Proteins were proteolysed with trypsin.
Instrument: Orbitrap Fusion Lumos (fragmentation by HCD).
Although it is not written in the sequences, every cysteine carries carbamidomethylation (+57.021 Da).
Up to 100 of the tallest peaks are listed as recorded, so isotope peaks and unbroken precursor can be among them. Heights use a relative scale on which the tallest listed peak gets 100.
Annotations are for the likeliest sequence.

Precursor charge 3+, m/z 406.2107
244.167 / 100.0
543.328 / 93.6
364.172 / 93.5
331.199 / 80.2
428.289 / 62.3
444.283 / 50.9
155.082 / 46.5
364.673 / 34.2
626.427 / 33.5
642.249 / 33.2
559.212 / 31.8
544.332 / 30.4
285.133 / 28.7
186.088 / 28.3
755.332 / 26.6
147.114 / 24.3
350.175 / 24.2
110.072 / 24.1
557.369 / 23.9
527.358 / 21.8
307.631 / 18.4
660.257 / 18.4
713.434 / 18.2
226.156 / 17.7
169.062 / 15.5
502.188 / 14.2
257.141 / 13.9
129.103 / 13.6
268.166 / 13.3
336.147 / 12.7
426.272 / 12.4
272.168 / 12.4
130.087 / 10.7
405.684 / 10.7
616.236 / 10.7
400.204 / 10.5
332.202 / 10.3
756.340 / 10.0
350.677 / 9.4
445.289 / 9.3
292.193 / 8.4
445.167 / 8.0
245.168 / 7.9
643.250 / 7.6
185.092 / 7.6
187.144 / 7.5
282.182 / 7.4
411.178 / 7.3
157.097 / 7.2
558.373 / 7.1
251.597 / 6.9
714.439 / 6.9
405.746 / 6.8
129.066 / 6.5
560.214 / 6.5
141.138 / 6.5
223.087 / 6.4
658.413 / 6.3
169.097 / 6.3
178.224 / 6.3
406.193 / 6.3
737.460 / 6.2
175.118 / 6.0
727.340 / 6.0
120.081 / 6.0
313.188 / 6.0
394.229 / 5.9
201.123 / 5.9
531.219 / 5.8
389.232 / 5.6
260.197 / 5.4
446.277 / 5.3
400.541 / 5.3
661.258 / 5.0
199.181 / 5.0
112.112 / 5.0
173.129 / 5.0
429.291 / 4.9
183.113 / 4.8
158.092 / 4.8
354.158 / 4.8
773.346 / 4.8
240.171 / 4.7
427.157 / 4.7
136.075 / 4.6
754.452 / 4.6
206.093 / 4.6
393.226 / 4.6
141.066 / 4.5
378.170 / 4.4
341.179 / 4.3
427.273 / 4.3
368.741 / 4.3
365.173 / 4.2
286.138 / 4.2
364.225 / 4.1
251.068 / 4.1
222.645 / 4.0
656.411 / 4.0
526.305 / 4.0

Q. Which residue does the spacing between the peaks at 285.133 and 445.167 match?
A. It works out to 160.034, which fits cysteine (C) with carbamidomethylation (residue mass 160.031).

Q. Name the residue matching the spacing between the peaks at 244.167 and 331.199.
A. For a gap of 87.032, the match is serine (S), with residue mass 87.032.

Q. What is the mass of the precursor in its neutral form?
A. Evaluating 3 × (m/z − 1.00728) gives 1215.610 Da.

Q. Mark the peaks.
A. 110.072 H immonium, 120.081 F immonium, 129.103 y1-H2O, 130.087 y1-NH3, 147.114 y1, 157.097 y3-H2O++, 173.129 IS-CO internal, 183.113 IS-H2O internal, 185.092 SP internal, 201.123 IS internal, 222.645 y4++, 223.087 b3++, 226.156 y2-H2O, 244.167 y2, 245.168 y2 M+1, 251.597 b4++, 257.141 a2, 285.133 b2, 286.138 b2 M+1, 313.188 y3-H2O, 331.199 y3, 332.202 y3 M+1, 378.170 b7-H2O++, 400.204 precursor-H2O+++, 400.541 precursor-H2O+++ M+1, 426.272 y4-H2O, 427.157 b3-H2O, 427.273 y4-H2O M+1, 444.283 y4, 445.167 b3, 445.289 y4 M+1, 502.188 b4, 531.219 a5, 557.369 y5, 558.373 y5 M+1, 559.212 b5, 560.214 b5 M+1, 642.249 b6-H2O, 643.250 b6-H2O M+1, 658.413 y6, 660.257 b6, 661.258 b6 M+1, 754.452 y8-H2O, 755.332 b7-H2O, 756.340 b7-H2O M+1, 773.346 b7

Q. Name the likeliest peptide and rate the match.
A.
1. HFCGGTLISPK [99%]

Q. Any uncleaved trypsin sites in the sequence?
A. No missed sites.

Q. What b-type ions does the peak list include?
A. b2, b3, b4, b5, b6 and b7.